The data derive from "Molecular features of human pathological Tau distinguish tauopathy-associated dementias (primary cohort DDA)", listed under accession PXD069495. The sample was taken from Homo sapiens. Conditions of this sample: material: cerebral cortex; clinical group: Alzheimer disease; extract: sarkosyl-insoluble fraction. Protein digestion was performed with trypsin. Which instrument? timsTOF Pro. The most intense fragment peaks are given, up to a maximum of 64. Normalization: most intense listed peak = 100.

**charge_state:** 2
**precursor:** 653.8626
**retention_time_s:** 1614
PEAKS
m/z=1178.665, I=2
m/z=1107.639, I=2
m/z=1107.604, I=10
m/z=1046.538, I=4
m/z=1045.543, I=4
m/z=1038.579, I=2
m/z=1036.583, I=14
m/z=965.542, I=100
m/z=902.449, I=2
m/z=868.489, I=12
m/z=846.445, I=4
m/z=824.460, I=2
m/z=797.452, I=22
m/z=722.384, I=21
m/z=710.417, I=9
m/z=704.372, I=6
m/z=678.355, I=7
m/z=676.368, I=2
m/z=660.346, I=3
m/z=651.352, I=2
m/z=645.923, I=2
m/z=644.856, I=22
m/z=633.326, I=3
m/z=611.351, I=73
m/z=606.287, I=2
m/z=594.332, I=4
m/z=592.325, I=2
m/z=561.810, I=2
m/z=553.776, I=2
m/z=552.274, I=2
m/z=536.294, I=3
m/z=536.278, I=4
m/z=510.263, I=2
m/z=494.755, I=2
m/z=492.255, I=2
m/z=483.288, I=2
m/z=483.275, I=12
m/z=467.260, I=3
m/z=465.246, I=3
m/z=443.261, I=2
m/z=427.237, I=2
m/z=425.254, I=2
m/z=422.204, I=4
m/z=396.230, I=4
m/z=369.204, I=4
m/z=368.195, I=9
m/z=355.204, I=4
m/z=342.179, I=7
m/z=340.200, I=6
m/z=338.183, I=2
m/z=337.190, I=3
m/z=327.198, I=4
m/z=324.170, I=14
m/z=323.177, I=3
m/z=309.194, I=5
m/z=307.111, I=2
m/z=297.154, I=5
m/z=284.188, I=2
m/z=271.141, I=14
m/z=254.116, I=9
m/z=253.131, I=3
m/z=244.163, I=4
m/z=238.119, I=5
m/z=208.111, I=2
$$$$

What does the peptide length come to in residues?
14 residues long.

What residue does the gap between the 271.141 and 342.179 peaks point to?
It works out to 71.038, which fits alanine (A) (residue mass 71.037).

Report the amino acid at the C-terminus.
K = lysine.

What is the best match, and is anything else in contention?
  QAAAPASVPAQAPK (prob. 99%)

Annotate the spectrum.
y2+ at 244.163, y4+ at 443.261, y6+ at 611.351, y7+ at 710.417, y8+ at 797.452, y9+ at 868.489, y10+ at 965.542, y10++ at 483.275, y11+ at 1036.583, y12+ at 1107.604, y13+ at 1178.665, b3+ at 271.141, b4+ at 342.179, b6+ at 510.263, y4-H2O+ at 425.254, y6-NH3+ at 594.332, b3-H2O+ at 253.131, b3-NH3+ at 254.116, b4-H2O+ at 324.170, b5-NH3+ at 422.204, b6-H2O+ at 492.255, b8-H2O+ at 678.355, b10-H2O+ at 846.445, b12-H2O+ at 1045.543, b12-NH3+ at 1046.538, parent-H2O++ at 644.856, int(PAQ) at 297.154, int(PAQA) at 368.195, int(PAQAP) at 465.246

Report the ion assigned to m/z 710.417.
m/z 710.417 represents y7+, namely the last 7 residues (VPAQAPK), charge 1+.

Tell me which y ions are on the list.
y2, y4, y6, y7, y8, y9, y10, y11, y12 and y13.

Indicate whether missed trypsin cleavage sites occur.
None.